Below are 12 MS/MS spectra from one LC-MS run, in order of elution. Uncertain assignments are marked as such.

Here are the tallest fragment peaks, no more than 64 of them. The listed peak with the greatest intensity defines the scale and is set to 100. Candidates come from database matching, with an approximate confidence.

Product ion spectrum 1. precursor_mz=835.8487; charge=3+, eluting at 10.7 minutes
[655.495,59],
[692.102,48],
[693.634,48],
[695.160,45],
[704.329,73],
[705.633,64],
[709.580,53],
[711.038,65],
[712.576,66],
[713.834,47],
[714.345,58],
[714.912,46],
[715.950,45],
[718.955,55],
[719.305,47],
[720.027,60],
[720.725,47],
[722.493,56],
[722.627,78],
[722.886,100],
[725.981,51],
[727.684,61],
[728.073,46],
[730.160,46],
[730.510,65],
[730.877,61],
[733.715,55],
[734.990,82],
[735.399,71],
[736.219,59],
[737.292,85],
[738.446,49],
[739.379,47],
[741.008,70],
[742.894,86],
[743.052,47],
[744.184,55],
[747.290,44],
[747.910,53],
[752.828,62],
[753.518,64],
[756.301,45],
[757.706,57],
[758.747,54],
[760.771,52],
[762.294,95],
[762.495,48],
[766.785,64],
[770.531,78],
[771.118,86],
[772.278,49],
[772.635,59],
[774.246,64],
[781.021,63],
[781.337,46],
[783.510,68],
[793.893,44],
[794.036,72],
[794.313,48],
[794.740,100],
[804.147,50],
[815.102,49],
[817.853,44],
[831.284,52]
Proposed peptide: no reliable match
Precursor neutral mass: 2504.524 Da

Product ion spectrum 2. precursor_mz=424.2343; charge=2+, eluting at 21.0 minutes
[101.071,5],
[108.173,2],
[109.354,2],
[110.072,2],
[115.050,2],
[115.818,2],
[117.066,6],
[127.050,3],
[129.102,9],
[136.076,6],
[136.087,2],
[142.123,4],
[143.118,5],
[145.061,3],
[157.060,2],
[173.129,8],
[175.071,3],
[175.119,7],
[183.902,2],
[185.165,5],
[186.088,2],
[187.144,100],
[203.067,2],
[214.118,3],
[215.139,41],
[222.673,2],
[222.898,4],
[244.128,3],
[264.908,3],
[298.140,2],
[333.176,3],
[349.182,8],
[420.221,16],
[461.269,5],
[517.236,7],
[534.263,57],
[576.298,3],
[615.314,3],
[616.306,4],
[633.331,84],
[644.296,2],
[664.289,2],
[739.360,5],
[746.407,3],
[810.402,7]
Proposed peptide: TLVNASSR
Certainty: 95%
Elemental formula: C34H62N12O13; Mass error: -2.2 ppm; Precursor neutral mass: 846.454 Da
Assigned peaks:
175.119 → y(1)
349.182 → y(3)
420.221 → y(4)
534.263 → y(5)
633.331 → y(6)
215.139 → b(2)
517.236 → y(5)-NH3
615.314 → y(6)-H2O
616.306 → y(6)-NH3
187.144 → a(2)
157.060 → internal-SS-H2O
175.071 → internal-SS
186.088 → internal-NA
214.118 → internal-VN

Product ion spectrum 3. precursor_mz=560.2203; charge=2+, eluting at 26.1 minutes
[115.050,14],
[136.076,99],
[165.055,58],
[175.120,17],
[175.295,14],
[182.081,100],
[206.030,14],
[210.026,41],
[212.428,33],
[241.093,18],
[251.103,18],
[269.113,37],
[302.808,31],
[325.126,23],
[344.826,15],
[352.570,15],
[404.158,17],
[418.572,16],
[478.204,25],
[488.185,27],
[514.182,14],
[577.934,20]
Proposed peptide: not identified
Precursor neutral mass: 1118.426 Da

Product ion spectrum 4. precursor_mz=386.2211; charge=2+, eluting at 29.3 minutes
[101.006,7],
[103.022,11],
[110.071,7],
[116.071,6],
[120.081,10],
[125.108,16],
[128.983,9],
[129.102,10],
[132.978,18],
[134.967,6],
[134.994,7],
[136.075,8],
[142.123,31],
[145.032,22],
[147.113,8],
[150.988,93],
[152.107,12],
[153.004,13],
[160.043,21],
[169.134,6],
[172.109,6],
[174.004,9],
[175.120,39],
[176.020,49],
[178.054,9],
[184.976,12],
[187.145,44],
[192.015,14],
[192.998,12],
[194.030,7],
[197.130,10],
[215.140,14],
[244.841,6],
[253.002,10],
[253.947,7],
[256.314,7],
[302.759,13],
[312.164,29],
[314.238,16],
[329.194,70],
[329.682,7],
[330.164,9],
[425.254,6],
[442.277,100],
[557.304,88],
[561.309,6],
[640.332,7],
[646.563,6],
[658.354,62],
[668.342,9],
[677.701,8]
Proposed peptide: ITDLGPR
Certainty: 80%
Precursor neutral mass: 770.428 Da
Assigned peaks:
175.120 → y(1)
329.194 → y(3)
442.277 → y(4)
557.304 → y(5)
658.354 → y(6)
329.682 → y(6)++
215.140 → b(2)
330.164 → b(3)
312.164 → y(3)-NH3
425.254 → y(4)-NH3
197.130 → b(2)-H2O
187.145 → a(2)

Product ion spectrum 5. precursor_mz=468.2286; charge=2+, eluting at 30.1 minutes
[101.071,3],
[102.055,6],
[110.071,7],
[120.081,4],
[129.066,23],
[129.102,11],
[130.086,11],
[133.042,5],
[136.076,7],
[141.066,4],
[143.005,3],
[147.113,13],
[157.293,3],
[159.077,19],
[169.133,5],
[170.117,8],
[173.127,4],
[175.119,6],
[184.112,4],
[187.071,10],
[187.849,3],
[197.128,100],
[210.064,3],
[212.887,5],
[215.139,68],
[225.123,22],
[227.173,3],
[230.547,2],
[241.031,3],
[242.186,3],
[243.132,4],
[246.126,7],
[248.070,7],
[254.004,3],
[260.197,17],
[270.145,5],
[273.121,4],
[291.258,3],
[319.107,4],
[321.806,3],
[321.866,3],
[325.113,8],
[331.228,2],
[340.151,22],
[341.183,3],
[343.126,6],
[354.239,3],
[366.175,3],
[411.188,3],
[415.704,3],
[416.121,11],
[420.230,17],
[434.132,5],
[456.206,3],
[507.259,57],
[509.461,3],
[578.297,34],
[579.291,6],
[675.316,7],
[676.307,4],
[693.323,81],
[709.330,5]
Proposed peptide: EIDASC[Carbamidomethyl]IK
Certainty: 80%
Not ruled out: ELDASC[Carbamidomethyl]IK [15%]
Precursor neutral mass: 934.443 Da
Assigned peaks, assuming the first:
147.113 → y(1)
260.197 → y(2)
420.230 → y(3)
507.259 → y(4)
578.297 → y(5)
693.323 → y(6)
243.132 → b(2)
129.102 → y(1)-H2O
130.086 → y(1)-NH3
242.186 → y(2)-H2O
675.316 → y(6)-H2O
225.123 → b(2)-H2O
340.151 → b(3)-H2O
411.188 → b(4)-H2O
102.055 → a(1)
215.139 → a(2)
141.066 → internal-AS-H2O
159.077 → internal-AS
187.071 → internal-DA
248.070 → internal-SC[Carbamidomethyl]
319.107 → internal-ASC[Carbamidomethyl]
434.132 → internal-DASC[Carbamidomethyl]
133.042 → immonium C(cam)

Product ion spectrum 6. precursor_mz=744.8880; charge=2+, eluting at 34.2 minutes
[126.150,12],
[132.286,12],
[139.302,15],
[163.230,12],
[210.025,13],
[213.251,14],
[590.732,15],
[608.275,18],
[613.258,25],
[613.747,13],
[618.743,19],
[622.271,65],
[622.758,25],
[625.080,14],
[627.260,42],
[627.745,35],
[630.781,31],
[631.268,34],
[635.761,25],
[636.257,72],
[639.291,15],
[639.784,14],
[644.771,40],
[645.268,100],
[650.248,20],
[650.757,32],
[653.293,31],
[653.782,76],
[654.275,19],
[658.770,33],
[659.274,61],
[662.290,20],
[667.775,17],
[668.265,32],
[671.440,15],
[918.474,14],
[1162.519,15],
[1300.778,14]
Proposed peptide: none found
Precursor neutral mass: 1487.761 Da

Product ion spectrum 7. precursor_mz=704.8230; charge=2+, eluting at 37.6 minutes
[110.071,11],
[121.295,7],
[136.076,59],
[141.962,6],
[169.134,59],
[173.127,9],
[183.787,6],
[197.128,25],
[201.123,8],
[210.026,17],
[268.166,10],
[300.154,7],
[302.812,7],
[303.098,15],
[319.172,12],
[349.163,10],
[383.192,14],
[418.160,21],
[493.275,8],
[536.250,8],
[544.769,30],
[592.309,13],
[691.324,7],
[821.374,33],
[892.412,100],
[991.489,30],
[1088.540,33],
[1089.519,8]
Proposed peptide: none found
Precursor neutral mass: 1407.631 Da

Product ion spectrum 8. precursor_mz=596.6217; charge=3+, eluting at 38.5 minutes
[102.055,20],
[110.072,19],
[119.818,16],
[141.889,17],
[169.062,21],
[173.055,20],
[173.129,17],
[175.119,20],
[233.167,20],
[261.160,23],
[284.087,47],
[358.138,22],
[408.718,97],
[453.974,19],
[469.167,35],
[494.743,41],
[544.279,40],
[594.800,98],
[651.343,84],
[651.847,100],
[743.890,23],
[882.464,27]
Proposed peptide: EGDGQLTVGDAGLDRER
Certainty: 90%
Elemental formula: C71H118N24O30; Mass error: -0.7 ppm; Precursor neutral mass: 1786.843 Da
Assigned peaks:
175.119 → y(1)
408.718 → y(7)++
494.743 → y(9)++
544.279 → y(10)++
594.800 → y(11)++
651.343 → y(12)++
743.890 → y(14)++
169.062 → b(2)-H2O
284.087 → b(3)-H2O
469.167 → b(5)-H2O
102.055 → a(1)
173.055 → internal-GD
358.138 → internal-GDGQ
651.847 → y(12)++ isotope

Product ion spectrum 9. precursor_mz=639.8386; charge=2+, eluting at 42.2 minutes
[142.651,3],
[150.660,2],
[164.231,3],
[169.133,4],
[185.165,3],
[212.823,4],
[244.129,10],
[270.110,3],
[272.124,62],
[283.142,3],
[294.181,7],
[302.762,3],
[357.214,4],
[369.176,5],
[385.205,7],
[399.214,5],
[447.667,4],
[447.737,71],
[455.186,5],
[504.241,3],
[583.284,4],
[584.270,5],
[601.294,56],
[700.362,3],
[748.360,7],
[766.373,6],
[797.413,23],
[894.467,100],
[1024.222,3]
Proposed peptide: GDVLPPVPGQGDK
Certainty: 99%
Elemental formula: C56H91N15O19; Mass error: +0.8 ppm; Precursor neutral mass: 1277.663 Da
Assigned peaks:
504.241 → y(5)
601.294 → y(6)
700.362 → y(7)
797.413 → y(8)
399.214 → y(8)++
894.467 → y(9)
447.737 → y(9)++
272.124 → b(3)
385.205 → b(4)
583.284 → y(6)-H2O
584.270 → y(6)-NH3
244.129 → a(3)
357.214 → a(4)
283.142 → internal-PGQ
294.181 → internal-PPV
455.186 → internal-PGQGD

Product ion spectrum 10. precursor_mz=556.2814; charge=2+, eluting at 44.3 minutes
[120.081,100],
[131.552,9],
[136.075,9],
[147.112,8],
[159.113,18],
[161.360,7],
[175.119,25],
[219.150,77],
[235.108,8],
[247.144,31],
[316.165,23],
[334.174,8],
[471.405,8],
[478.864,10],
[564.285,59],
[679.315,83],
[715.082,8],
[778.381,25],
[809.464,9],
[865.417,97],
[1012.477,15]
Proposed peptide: VFSQTTIC[Carbamidomethyl]R
Certainty: 80%
Precursor neutral mass: 1110.548 Da
Assigned peaks:
175.119 → y(1)
778.381 → y(6)
865.417 → y(7)
1012.477 → y(8)
247.144 → b(2)
334.174 → b(3)
316.165 → b(3)-H2O
219.150 → a(2)
235.108 → internal-FS
120.081 → immonium F

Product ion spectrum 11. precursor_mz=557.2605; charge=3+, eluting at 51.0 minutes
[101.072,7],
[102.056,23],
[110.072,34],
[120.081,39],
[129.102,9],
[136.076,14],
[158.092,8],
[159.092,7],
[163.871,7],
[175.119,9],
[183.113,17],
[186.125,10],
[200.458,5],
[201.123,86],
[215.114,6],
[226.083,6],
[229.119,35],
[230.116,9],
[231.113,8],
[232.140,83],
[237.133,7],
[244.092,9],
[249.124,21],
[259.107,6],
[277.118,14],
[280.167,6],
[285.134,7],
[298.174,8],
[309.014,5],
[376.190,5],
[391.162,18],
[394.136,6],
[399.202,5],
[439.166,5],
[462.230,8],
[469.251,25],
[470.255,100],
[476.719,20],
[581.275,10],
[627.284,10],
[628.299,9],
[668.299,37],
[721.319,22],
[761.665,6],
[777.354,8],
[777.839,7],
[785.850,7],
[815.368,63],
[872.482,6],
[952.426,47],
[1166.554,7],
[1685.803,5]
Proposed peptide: VEFENVHFSYADGR
Certainty: 99%
Elemental formula: C75H104N20O24; Mass error: +3.8 ppm; Precursor neutral mass: 1668.760 Da
Assigned peaks:
175.119 → y(1)
232.140 → y(2)
581.275 → y(5)
668.299 → y(6)
815.368 → y(7)
952.426 → y(8)
476.719 → y(8)++
785.850 → y(13)++
229.119 → b(2)
376.190 → b(3)
158.092 → y(1)-NH3
215.114 → y(2)-NH3
201.123 → a(2)
226.083 → internal-EN-H2O
237.133 → internal-VH
244.092 → internal-EN
249.124 → internal-EF-CO
259.107 → internal-EF-H2O
277.118 → internal-EF
285.134 → internal-HF
391.162 → internal-FEN
102.056 → immonium E
110.072 → immonium H
120.081 → immonium F
136.076 → immonium Y

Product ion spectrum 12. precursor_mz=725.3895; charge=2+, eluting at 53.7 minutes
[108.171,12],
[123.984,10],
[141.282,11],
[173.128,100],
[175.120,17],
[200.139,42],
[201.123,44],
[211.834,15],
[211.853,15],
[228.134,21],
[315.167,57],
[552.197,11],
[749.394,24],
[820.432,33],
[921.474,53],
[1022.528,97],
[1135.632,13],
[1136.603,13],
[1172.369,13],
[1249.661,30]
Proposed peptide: unidentified
Precursor neutral mass: 1448.764 Da

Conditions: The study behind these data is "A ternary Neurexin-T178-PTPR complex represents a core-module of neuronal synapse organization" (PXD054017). The study covers Mus musculus and Rattus norvegicus. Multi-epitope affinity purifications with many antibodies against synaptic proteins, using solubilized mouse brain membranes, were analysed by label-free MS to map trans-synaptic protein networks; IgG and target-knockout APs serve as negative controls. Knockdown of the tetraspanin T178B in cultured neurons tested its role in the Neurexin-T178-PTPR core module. Sample conditions: genotype: T178B knockdown (shRNA); treatment: affinity purification with anti-PTPRS; method: Q Exactive HF-X, HCD top25. Peptides were generated by digestion with trypsin.